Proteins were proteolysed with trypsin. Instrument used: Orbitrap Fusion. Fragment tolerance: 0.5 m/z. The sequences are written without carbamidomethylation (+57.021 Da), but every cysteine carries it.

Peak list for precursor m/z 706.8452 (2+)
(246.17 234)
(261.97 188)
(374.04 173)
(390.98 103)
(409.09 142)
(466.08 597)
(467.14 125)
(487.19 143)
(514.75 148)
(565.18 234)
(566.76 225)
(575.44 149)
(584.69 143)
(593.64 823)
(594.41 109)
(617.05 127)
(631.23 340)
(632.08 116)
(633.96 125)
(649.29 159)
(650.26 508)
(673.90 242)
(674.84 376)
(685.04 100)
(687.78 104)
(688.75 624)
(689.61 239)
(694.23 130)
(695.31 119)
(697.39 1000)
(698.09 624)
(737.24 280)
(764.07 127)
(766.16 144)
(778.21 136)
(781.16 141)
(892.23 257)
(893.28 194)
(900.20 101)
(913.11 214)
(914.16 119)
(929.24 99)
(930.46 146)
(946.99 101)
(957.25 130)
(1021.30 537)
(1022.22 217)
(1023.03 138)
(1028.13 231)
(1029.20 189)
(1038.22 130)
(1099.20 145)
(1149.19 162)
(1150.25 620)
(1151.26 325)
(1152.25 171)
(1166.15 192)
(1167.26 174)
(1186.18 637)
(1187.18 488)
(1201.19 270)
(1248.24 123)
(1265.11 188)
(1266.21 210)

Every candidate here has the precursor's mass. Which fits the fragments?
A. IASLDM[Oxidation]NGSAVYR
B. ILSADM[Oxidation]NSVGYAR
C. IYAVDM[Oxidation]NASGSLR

Answer: B (ILSADM[Oxidation]NSVGYAR). Number of matched b and y ions: 5 for A, 14 for B and 2 for C.

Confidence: almost certain
Assignments: 697.39 = prec-H2O++, 593.64 = y11++, 1186.18 = y11, 466.08 = y4, 650.26 = y12++, 1187.18 = y11 isotope, 246.17 = y2, 565.18 = y5, 1028.13 = y9, 913.11 = y8, 1029.20 = y9 isotope, 1149.19 = b11-H2O, 514.75 = y9++, 1099.20 = y10, 766.16 = y7, 409.09 = y3, 467.14 = y4 isotope, 914.16 = y8 isotope, 390.98 = y3-H2O, 929.24 = b9-H2O